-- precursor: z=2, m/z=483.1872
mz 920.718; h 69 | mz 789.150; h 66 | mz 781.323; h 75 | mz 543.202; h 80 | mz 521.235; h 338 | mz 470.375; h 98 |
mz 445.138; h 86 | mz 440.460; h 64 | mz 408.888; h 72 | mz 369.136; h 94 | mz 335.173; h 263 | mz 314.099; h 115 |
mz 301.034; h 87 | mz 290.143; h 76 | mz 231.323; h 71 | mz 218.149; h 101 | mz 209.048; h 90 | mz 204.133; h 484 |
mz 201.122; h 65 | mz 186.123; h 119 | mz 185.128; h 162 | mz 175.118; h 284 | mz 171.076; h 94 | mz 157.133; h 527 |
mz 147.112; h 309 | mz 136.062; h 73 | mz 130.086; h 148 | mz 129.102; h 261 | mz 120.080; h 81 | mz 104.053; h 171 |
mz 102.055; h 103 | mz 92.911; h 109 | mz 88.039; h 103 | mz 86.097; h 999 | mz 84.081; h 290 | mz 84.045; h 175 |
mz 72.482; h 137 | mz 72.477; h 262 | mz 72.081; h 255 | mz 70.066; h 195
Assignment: (pyro)-QSDMGEMGK
Est. probability: 0.99
PTMs: cyclisation to pyroglutamate on the N-terminus
Elemental formula: C37H60N10O16S2
Precursor mass error: -3.3 ppm
Matched intensity: 42%
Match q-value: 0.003
Precursor neutral mass: 964.360 Da
Residues the ladder does not order: Q1-D3, G5-E6
Peak annotations:
mz 920.718; h 69; ion unassigned | mz 789.150; h 66; ion unassigned | mz 781.323; h 75; ion unassigned | mz 543.202; h 80; ion unassigned | mz 521.235; h 338; ion y5 | mz 470.375; h 98; ion unassigned |
mz 445.138; h 86; ion b4 | mz 440.460; h 64; ion unassigned | mz 408.888; h 72; ion unassigned | mz 369.136; h 94; ion unassigned | mz 335.173; h 263; ion y3 | mz 314.099; h 115; ion b3 |
mz 301.034; h 87; ion unassigned | mz 290.143; h 76; ion unassigned | mz 231.323; h 71; ion unassigned | mz 218.149; h 101; ion unassigned | mz 209.048; h 90; ion unassigned | mz 204.133; h 484; ion y2 |
mz 201.122; h 65; ion unassigned | mz 186.123; h 119; ion y2-H2O | mz 185.128; h 162; ion unassigned | mz 175.118; h 284; ion unassigned | mz 171.076; h 94; ion a2 | mz 157.133; h 527; ion unassigned |
mz 147.112; h 309; ion y1 | mz 136.062; h 73; ion unassigned | mz 130.086; h 148; ion y1-NH3 | mz 129.102; h 261; ion y1-H2O | mz 120.080; h 81; ion unassigned | mz 104.053; h 171; ion imm(M) |
mz 102.055; h 103; ion imm(E) | mz 92.911; h 109; ion unassigned | mz 88.039; h 103; ion imm(D) | mz 86.097; h 999; ion unassigned | mz 84.081; h 290; ion imm(K-NH3) | mz 84.045; h 175; ion a1 |
mz 72.482; h 137; ion unassigned | mz 72.477; h 262; ion unassigned | mz 72.081; h 255; ion unassigned | mz 70.066; h 195; ion unassigned

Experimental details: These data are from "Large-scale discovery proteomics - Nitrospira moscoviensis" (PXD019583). The sample was prepared from Nitrospira moscoviensis. The proteins were cleaved with trypsin. The mass spectrometer used for acquisition was Q Exactive.